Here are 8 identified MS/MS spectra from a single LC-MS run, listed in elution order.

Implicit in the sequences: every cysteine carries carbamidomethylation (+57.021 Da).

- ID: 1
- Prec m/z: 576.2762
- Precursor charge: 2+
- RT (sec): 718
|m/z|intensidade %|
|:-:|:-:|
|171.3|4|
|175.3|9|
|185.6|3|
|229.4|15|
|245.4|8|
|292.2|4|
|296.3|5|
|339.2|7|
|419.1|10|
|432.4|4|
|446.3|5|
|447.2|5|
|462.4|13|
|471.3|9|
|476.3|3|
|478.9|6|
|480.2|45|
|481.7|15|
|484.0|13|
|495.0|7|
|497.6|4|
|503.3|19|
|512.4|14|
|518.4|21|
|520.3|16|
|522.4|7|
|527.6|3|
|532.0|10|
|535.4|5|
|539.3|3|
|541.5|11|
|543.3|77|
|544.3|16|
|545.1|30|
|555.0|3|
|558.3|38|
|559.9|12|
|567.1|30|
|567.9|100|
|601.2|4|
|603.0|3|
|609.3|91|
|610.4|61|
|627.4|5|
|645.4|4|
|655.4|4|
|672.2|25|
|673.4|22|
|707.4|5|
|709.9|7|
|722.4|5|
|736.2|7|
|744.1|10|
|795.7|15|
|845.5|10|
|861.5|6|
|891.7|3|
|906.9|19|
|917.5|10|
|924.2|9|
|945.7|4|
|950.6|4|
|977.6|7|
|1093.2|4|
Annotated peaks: 175.3 [y1], 339.2 [b3-H2O], 462.4 [y4-H2O], 480.2 [y4], 543.3 [b5], 544.3 [b5 isotope], 567.1 [precursor-H2O²⁺], 609.3 [y5], 655.4 [b6-NH3], 672.2 [b6], 707.4 [y6-NH3]
Best candidate: RAEADEAYAR
Match confidence: 95%
Alternatives: nothing close

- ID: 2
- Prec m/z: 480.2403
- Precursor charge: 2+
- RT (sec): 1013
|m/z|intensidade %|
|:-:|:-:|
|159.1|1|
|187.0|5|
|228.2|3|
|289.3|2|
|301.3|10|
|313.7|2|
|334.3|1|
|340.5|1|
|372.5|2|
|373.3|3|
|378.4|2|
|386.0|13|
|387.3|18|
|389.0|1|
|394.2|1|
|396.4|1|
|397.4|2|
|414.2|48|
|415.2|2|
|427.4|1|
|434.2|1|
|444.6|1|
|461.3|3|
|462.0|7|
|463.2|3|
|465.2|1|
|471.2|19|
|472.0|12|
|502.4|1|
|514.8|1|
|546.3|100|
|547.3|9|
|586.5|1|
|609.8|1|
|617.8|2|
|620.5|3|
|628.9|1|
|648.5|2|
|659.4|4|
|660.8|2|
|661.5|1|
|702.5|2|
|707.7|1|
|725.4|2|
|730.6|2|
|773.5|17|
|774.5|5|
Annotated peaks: 187.0 [b2], 301.3 [b3], 387.3 [y6²⁺], 397.4 [b4-NH3], 414.2 [b4], 415.2 [b4 isotope], 471.2 [precursor-H2O²⁺], 546.3 [y4], 547.3 [y4 isotope], 659.4 [y5], 773.5 [y6], 774.5 [y6 isotope]
Best candidate: SVNIPCNR
Match confidence: 95%
Alternatives: nothing close

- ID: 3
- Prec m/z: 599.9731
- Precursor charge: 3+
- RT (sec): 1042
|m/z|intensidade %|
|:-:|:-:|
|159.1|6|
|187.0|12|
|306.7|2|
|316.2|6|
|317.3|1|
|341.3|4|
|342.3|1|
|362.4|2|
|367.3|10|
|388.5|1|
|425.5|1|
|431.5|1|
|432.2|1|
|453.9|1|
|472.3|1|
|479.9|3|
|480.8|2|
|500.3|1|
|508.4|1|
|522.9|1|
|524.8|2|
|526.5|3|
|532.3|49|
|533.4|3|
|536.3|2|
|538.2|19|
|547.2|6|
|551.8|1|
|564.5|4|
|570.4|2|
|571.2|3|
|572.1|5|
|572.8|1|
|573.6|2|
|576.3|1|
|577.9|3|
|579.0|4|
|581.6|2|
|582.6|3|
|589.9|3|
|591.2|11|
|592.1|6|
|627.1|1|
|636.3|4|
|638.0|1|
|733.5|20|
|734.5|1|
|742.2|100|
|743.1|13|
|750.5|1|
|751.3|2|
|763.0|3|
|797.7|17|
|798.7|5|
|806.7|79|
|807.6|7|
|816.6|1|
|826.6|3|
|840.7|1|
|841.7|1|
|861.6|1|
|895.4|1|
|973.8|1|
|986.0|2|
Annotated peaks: 159.1 [a2], 187.0 [b2], 316.2 [b3], 367.3 [y7²⁺], 479.9 [y9²⁺], 538.2 [y15³⁺], 571.2 [y16³⁺], 572.1 [y11²⁺], 636.3 [y6], 733.5 [y7], 734.5 [y7 isotope], 742.2 [y14²⁺], 797.7 [y15-H2O²⁺ or y15-NH3²⁺], 806.7 [y15²⁺], 826.6 [b16²⁺]
Best candidate: SVEPDKPSPQPM(+15.99)GTAIK
Match confidence: 99%
Alternatives: nothing close

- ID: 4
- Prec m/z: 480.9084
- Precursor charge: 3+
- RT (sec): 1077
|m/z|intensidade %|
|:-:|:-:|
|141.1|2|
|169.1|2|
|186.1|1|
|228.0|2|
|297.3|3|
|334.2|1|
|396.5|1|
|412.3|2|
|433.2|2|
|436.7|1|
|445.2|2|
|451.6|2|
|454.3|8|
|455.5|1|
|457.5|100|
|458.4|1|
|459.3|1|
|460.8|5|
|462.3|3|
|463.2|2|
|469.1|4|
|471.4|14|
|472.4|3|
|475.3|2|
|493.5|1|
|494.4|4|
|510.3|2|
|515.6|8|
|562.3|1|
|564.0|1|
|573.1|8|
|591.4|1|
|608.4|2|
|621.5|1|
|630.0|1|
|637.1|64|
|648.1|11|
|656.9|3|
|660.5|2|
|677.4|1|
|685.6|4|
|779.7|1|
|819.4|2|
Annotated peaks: 228.0 [y4²⁺], 297.3 [b4], 412.3 [b5], 454.3 [y4], 455.5 [y4 isotope], 457.5 [y13³⁺], 475.3 [precursor-H2O³⁺], 494.4 [b10²⁺], 515.6 [y9²⁺], 573.1 [y10²⁺], 637.1 [y12²⁺], 648.1 [b13²⁺], 685.6 [y13²⁺]
Best candidate: APGADYSSTHPPLK
Match confidence: 99%
Alternatives: nothing close

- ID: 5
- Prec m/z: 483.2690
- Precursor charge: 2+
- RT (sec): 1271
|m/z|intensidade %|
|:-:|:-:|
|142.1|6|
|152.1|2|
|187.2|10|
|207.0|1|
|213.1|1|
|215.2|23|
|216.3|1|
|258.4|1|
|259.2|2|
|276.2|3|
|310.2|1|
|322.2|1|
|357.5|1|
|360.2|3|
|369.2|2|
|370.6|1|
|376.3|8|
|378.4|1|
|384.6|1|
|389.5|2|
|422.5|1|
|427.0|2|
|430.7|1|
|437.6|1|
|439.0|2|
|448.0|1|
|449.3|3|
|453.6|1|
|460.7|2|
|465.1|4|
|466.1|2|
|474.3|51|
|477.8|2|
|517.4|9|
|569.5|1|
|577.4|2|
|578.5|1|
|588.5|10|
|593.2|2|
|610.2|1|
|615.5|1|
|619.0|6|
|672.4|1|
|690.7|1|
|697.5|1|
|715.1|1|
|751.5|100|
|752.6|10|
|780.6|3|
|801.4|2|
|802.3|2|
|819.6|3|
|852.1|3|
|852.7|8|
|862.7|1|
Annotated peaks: 187.2 [a2], 215.2 [b2], 276.2 [y2], 360.2 [b3-H2O], 376.3 [y6²⁺], 427.0 [y7²⁺], 449.3 [b4], 474.3 [precursor-H2O²⁺], 517.4 [y4], 588.5 [y5], 751.5 [y6], 752.6 [y6 isotope], 801.4 [b7-H2O], 802.3 [b7-H2O isotope], 819.6 [b7]
Best candidate: ITYAQLEK
Match confidence: 99%
Alternatives: nothing close

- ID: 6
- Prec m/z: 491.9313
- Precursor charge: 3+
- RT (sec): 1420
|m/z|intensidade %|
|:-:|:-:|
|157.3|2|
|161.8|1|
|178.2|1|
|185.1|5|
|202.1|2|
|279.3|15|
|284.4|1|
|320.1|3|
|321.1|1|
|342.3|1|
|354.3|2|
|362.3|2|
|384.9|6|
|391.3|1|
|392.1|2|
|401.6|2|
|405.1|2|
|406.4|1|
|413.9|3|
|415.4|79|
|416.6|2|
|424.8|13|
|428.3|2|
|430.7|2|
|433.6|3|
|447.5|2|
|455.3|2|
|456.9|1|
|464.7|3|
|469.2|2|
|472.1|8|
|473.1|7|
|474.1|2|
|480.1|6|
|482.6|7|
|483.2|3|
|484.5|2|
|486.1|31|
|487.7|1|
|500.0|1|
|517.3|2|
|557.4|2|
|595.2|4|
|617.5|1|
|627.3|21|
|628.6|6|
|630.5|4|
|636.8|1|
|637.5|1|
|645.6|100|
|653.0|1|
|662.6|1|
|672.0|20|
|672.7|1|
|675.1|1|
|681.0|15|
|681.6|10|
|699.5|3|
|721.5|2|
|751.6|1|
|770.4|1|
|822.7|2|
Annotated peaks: 185.1 [b2], 413.9 [b8-H2O²⁺], 415.4 [b4 or y8²⁺], 424.8 [y12-H2O³⁺], 486.1 [precursor-H2O³⁺], 595.2 [y11²⁺], 627.3 [b6-H2O], 630.5 [y6], 645.6 [y12²⁺], 672.0 [y13-H2O²⁺], 681.0 [y13²⁺]
Best candidate: IATEDDAKDIAALK
Match confidence: 85%
Alternatives: another sequence or form, 15%

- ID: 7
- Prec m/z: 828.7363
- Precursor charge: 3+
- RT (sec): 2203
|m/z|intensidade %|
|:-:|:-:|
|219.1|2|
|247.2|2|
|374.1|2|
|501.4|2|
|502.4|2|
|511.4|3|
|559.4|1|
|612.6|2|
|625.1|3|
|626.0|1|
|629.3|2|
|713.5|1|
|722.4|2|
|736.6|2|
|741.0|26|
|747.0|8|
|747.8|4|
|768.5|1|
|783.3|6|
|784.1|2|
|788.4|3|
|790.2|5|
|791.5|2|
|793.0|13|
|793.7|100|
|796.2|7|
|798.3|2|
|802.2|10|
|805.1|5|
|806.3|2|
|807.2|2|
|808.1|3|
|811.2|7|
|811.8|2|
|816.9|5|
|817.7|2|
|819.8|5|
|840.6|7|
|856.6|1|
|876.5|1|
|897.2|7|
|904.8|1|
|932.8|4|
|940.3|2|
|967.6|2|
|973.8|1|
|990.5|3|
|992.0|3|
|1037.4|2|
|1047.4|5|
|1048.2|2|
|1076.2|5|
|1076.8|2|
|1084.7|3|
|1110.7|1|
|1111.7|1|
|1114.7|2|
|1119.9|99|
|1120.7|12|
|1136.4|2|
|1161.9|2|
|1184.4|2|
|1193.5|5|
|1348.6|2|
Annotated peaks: 219.1 [a2], 247.2 [b2], 511.4 [y8²⁺], 741.0 [y20-H2O³⁺], 747.0 [y20³⁺], 805.1 [y13²⁺], 840.6 [y14²⁺], 897.2 [y15²⁺], 1076.2 [y19²⁺], 1119.9 [y20²⁺], 1136.4 [y9], 1348.6 [b13]
Best candidate: VFSGDDALADEIDDQYKIDINK
Match confidence: 90%
Alternatives: nothing close

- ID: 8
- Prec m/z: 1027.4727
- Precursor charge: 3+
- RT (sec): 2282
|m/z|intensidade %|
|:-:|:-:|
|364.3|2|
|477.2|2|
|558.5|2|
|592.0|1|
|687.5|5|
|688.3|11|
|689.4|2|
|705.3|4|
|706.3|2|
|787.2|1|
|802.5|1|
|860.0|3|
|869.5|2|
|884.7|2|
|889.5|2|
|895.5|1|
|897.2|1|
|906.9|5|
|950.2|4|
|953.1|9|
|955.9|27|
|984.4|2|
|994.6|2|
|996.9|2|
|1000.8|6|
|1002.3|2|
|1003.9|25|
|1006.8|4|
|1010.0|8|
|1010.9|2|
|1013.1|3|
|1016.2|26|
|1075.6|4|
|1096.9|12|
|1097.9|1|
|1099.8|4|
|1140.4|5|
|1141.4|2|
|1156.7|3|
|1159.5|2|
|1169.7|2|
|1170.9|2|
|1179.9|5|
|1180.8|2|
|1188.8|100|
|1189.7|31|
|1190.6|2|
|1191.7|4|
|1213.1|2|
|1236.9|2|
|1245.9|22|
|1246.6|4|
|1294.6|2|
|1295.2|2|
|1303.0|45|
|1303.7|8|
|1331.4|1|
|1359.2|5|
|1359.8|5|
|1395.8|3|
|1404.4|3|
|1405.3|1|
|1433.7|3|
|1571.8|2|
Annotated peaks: 688.3 [b6-NH3], 689.4 [b6-NH3 isotope], 705.3 [b6], 706.3 [b6 isotope], 860.0 [y15²⁺], 889.5 [b8], 953.1 [y16²⁺], 955.9 [y24³⁺], 994.6 [y17-H2O²⁺], 1003.9 [y17²⁺], 1075.6 [b9], 1096.9 [y18²⁺], 1188.8 [y20²⁺], 1245.9 [y21²⁺], 1303.0 [y22²⁺], 1359.2 [y23²⁺], 1404.4 [b24²⁺], 1571.8 [y14]
Best candidate: TDFINNPSWTWM(+15.99)TTEQDIGSHSIEVR
Match confidence: 90%
Alternatives: nothing close

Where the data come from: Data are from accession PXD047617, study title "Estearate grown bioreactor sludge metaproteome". Proteins separated by SDS-PAGE (NuPAGE Bis-Tris), 12 gel fractions per sample, in-gel trypsin digestion; nanoLC (Ultimate 3000) coupled to LTQ-Orbitrap MS/MS. The sample: organism: bioreactor sludge metagenome; material: anaerobic bioreactor sludge; extract: SDS-PAGE gel fraction, trypsin digest; method: nanoLC-MS/MS, LTQ-Orbitrap. Digestion was done with trypsin. Fragmented by CID. Fragments were measured at unit resolution, so match them within 0.5 m/z.